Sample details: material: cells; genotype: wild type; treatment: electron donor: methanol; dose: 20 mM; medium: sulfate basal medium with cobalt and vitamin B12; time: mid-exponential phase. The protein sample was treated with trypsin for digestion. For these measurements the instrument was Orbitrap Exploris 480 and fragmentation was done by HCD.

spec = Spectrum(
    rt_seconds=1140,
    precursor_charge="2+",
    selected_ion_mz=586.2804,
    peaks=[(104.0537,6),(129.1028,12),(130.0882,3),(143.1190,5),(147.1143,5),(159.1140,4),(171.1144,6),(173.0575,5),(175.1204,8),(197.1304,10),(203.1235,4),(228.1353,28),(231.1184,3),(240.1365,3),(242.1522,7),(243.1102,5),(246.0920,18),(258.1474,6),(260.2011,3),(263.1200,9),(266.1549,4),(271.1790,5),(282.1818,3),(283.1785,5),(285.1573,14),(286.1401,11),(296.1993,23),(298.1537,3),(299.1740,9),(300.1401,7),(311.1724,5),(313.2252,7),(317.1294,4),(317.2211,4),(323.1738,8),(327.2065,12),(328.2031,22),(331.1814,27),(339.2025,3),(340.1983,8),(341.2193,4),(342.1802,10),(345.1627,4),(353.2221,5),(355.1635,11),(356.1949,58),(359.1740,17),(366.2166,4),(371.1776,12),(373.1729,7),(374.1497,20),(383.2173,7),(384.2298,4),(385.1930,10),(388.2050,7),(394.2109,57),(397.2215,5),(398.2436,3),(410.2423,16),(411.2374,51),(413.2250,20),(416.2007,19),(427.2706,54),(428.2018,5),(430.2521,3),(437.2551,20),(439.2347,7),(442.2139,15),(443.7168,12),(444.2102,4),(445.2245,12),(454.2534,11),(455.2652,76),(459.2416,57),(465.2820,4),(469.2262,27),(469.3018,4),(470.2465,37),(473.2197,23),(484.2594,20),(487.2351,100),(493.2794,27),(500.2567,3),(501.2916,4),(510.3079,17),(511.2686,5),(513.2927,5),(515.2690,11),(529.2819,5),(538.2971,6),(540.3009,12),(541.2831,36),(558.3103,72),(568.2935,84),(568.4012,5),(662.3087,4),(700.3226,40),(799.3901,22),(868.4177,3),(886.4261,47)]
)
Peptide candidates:
#1 DGLSVDMAAHR | 90%
PTMs: none
Elemental formula: C47H78N16O17S
Calculated monoisotopic mass: 1170.5452 Da
Error: +0.9 ppm
Explained intensity: 13%
Protein: Phosphate regulon transcriptional regulatory protein PhoB (C3Y92_19090, A0A4P6HSV1)
Residues: 137-147
Observed mass: 1170.546 Da
Peak annotations: M immonium (104.0537), b2 (173.0575), y1 (175.1204), a3 (258.1474), b3 (286.1401), b4-H2O (355.1635), b4 (373.1729), y3 (383.2173), y8++ (443.7168), y4 (454.2534), y9++ (500.2567), y6 (700.3226), y7 (799.3901), y8-H2O (868.4177), y8 (886.4261)